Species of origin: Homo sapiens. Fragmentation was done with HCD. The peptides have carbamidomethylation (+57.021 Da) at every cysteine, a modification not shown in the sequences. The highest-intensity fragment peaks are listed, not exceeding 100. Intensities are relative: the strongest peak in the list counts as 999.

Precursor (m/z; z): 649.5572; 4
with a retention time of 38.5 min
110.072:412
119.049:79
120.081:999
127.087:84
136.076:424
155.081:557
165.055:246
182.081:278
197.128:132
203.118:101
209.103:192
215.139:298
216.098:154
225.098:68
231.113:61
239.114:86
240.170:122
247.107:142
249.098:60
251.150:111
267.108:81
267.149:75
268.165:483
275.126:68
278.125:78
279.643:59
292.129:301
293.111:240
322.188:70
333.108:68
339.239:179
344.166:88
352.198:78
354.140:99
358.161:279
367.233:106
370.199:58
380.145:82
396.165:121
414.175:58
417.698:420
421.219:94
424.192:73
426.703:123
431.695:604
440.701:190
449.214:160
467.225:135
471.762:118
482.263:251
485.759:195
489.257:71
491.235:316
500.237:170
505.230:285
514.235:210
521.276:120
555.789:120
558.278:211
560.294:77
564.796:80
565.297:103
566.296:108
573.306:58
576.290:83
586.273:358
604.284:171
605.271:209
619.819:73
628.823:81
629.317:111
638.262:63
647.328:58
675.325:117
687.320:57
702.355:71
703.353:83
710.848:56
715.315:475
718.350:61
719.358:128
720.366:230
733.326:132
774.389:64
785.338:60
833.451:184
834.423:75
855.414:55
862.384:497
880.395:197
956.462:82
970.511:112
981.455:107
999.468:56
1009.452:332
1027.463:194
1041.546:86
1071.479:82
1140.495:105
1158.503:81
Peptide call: ELSHHEFFMPGLVDTHIHASQY
Estimated probability: 99%
PTMs: none | Formula: C118H167N31O34S | Precursor mass error: -0.6 ppm | Matched intensity: 67% | Protein match: Guanine deaminase (GDA, Q9Y2T3) | Residues: 67-88 | Precursor neutral mass: 2594.200 Da | Residues whose order the peaks leave open: E1-H4, P10-V13, H18-Q21
Fragment matches: 182.081 y1, 605.271 y5, 718.350 y6, 855.414 y7, 956.462 y8, 1071.479 y9, 719.358 y13++, 467.225 b4, 604.284 b5, 733.326 b6, 880.395 b7, 440.701 b7++, 1027.463 b8, 514.235 b8++, 1158.503 b9, 292.129 y2-H2O, 293.111 y2-NH3, 380.145 y3-NH3, 710.848 y13-NH3++, 449.214 b4-H2O, 586.273 b5-H2O, 715.315 b6-H2O, 358.161 b6-H2O++, 862.384 b7-H2O, 431.695 b7-H2O++, 1009.452 b8-H2O, 505.230 b8-H2O++, 1140.495 b9-H2O, 215.139 a2, 576.290 a5, 999.468 a8, 127.087 int. PG-CO, 155.081 int. PG, 209.103 int. HA, 216.098 int. SQ, 225.098 int. SH, 239.114 int. TH, 249.098 int. HE-H2O, 251.150 int. HI, 267.108 int. HE, 268.165 int. PGL, 275.126 int. HH, 322.188 int. IHA, 352.198 int. THI, 354.140 int. DTH, 367.233 int. PGLV, 396.165 int. HEF-H2O, 414.175 int. HEF, 424.192 int. HASQ, 482.263 int. PGLVD, 489.257 int. THIH, 110.072 imm(H), 120.081 imm(F), 136.076 imm(Y)